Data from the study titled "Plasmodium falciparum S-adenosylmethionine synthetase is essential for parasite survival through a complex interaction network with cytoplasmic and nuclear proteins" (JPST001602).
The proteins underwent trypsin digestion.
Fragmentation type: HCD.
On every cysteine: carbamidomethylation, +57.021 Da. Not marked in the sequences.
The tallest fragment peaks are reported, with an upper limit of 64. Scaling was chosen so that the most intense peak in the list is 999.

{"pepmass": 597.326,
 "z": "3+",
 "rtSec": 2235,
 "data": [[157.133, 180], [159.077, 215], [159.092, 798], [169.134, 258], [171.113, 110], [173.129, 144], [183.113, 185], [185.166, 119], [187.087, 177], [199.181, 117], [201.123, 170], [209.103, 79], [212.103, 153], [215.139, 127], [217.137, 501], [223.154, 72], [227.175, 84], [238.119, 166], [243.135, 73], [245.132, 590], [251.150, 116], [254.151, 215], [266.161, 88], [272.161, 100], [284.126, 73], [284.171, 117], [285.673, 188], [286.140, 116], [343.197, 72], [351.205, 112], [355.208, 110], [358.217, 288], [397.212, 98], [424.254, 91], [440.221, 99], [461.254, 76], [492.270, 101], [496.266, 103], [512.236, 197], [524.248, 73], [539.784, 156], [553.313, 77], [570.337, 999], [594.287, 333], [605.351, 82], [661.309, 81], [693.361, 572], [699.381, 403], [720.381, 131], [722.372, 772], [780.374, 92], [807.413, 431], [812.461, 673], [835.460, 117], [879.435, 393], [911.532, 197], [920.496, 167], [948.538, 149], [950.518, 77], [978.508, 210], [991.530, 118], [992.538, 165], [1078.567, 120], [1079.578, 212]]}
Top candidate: HLEVDVWVIEPQGLR
Chance of being right: 99%
Runners-up: -
Formula: C82H128N22O23; Matched intensity: 39%; Cleavages seen: 7 of 14; Precursor neutral mass: 1788.956 Da; Stretches of unproven order: H1-L2, E3-D5, P11-R15
Peak annotations: 570.337: y5 | 159.092: Imm-W | 812.461: y7 | 693.361: b6 | 699.381: y6 | 879.435: b7 | 594.287: b5 | 978.508: b8 | 911.532: y8 | 285.673: y5^2 | 251.150: b2 | 440.221: b7^2 | 553.313: y5-NH3 | 461.254: b4-H2O | 223.154: a2